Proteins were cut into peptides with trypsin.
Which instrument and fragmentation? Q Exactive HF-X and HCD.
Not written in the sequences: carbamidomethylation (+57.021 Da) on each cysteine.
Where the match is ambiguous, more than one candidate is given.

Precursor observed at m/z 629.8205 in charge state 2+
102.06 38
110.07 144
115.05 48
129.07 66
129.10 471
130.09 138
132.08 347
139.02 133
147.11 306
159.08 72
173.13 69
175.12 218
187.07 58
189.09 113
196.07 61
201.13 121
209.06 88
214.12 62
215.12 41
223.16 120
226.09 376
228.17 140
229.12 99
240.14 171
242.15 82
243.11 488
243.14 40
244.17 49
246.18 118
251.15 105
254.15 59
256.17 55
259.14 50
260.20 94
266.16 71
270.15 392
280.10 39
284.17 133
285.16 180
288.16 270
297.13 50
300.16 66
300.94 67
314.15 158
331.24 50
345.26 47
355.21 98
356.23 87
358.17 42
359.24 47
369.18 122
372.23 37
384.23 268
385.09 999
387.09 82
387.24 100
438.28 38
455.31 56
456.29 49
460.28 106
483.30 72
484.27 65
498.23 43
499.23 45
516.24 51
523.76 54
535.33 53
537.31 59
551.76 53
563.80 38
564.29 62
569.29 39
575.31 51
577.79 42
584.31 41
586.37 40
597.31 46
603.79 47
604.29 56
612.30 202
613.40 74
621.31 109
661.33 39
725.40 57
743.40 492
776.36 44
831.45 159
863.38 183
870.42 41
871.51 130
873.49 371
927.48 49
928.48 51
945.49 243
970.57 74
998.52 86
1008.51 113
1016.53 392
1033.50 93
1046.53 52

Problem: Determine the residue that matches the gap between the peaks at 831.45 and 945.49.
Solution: Gap: 114.04 | Match: asparagine (N) | Residue mass: 114.04

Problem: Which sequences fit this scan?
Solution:
1. NQANSLFEAHK, probability 99%

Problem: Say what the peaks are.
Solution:
102.06 → E immonium
110.07 → H immonium
129.10 → y1-H2O
130.09 → y1-NH3
147.11 → y1
215.12 → a2
226.09 → b2-NH3
243.11 → b2
266.16 → y2-H2O
284.17 → y2
297.13 → b3-NH3
314.15 → b3
563.80 → y10-H2O++
831.45 → y7
927.48 → y8-H2O
928.48 → y8-H2O M+1
945.49 → y8
998.52 → y9-H2O
1016.53 → y9

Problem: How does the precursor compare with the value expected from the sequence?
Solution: The calculated m/z equals 629.8124; accordingly, the error equals +12.9 ppm.